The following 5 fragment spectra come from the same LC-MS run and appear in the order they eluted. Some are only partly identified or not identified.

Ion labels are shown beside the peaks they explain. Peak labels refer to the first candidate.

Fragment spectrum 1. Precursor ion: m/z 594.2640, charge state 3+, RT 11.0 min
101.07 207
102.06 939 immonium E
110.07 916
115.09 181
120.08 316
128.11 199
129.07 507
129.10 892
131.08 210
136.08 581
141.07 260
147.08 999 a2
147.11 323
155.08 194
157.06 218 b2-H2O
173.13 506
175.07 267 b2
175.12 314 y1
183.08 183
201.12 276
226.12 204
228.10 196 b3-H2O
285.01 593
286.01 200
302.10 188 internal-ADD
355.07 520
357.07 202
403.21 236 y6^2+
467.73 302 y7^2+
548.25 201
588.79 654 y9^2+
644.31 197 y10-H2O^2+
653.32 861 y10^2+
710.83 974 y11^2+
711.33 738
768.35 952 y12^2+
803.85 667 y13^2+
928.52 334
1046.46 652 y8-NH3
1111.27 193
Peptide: SSADDEIEETRVNC[Carbamidomethyl]R
How sure: 99%
Formula: C68H113N23O31S
Protein match: Nuclear speckle splicing regulatory protein 1 (NSRP1, Q9H0G5)
Residues: 254-268

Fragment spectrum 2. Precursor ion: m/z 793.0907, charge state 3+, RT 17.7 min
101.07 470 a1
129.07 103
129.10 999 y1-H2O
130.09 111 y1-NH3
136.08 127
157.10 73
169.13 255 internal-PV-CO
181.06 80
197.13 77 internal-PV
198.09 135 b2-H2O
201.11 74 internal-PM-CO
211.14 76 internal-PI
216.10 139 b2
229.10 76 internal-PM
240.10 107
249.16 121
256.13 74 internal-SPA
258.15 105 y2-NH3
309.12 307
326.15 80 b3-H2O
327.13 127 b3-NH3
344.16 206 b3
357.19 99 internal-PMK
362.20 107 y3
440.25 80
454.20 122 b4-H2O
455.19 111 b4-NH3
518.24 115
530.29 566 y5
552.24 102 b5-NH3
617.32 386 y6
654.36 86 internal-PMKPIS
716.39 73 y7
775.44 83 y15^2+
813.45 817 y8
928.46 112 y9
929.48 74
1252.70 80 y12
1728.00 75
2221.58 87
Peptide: QSQQPMKPISPVKDPVSPASQK
How sure: 90%
Formula: C103H173N29O33S
Protein match: TP53-binding protein 1 (TP53BP1, Q12888)
Residues: 1085-1106

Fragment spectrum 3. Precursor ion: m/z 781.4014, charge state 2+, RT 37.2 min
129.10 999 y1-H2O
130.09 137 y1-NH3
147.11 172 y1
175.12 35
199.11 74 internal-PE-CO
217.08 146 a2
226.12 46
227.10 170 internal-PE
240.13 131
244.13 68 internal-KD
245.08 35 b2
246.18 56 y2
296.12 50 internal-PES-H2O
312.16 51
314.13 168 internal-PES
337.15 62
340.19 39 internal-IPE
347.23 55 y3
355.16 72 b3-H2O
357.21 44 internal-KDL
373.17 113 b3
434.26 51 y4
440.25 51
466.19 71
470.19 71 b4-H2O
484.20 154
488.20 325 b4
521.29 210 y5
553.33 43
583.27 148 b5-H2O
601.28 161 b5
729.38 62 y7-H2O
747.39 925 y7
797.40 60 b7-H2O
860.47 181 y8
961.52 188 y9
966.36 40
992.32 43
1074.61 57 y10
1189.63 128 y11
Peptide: DEKDLTIPESSTVK
How sure: 99%
Formula: C66H112N16O27
Protein match: Cytokine-like nuclear factor N-PAC (GLYR1, Q49A26)
Residues: 177-190

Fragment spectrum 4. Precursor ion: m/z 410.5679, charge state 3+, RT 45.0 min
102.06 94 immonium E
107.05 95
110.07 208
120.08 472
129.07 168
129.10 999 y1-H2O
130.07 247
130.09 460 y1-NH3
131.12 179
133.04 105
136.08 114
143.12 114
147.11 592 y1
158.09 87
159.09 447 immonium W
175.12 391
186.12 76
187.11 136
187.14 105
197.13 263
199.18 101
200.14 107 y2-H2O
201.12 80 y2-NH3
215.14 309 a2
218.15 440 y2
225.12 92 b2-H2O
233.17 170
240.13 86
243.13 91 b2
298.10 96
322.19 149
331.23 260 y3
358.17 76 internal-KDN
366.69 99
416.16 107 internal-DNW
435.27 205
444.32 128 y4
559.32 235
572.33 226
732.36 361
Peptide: LEKDNWLLAK
How sure: 99%
Formula: C57H92N14O16
Protein match: THO complex subunit 2 (THOC2, Q8NI27)
Residues: 958-967

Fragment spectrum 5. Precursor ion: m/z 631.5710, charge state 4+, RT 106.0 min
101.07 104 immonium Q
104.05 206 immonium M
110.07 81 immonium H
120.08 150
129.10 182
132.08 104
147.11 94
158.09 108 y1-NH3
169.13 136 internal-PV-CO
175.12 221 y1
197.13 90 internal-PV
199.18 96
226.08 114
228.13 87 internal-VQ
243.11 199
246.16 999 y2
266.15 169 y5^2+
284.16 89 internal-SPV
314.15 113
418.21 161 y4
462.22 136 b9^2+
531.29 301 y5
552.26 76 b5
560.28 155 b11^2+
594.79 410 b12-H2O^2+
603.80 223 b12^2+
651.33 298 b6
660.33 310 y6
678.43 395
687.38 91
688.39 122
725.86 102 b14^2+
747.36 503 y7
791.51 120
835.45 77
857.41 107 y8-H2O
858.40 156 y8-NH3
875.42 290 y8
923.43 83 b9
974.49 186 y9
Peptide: KN[Deamidated]GNHVANSPVSIMVVQSEIGDAR
How sure: 80%
Other possibilities: KNGN[Deamidated]HVANSPVSIMVVQSEIGDAR, 15%
The site of the modification is ambiguous.
Protein match: Filamin-B (FLNB, O75369)
Residues: 1980-2003

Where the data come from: Organism of origin: Homo sapiens. The sample: strain: HUVEC (primary human umbilical vein endothelial cells); material: endothelial cells; treatment: interleukin 1-beta; extract: nuclear protein fraction; method: label-free DDA, Q Exactive. The peptides result from digestion with trypsin. Precursor fragmentation: HCD.